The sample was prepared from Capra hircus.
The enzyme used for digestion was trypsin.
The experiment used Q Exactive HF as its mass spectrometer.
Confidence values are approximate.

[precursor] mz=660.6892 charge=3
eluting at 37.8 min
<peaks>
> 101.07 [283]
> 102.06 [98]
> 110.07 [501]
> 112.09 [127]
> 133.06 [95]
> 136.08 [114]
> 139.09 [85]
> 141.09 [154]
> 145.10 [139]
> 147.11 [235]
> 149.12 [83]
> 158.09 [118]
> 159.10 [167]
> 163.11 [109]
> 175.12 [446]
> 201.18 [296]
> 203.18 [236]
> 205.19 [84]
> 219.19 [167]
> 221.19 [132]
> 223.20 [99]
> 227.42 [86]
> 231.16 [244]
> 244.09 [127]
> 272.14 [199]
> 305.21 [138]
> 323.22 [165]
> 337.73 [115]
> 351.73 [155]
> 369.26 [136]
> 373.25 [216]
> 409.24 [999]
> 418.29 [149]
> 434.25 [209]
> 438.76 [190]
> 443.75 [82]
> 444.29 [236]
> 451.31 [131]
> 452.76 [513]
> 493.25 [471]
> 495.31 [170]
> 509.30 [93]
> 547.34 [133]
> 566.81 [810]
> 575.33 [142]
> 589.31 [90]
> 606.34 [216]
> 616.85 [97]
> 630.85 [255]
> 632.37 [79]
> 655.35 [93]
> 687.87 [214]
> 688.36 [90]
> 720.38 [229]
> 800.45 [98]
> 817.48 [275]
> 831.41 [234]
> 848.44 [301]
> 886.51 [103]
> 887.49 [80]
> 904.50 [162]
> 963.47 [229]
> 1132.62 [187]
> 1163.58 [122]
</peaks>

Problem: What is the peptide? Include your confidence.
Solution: (itraq8)-RIQDSIDQNIGFNR
Estimated confidence: 99%
Could also be: none

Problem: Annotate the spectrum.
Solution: 101.07 imm. Q, 112.09 imm. R-NH3, 158.09 y1-NH3+, 175.12 y1+, 231.16 b1++, 244.09 int QD, 272.14 y2-NH3+, 351.73 b3++, 409.24 b4++, 443.75 b5-H2O++, 452.76 b5++, 493.25 y4+, 509.30 b6++, 566.81 b7++, 589.31 y5-NH3+, 606.34 y5+, 630.85 b8++, 687.87 b9++, 720.38 y6+, 800.45 b4-NH3+, 817.48 b4+, 831.41 y7-NH3+, 848.44 y7+, 886.51 b5-H2O+, 887.49 b5-NH3+, 904.50 b5+, 963.47 y8+, 1132.62 b7+, 1163.58 y10+

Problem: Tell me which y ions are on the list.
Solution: y1, y4, y5, y6, y7, y8 and y10.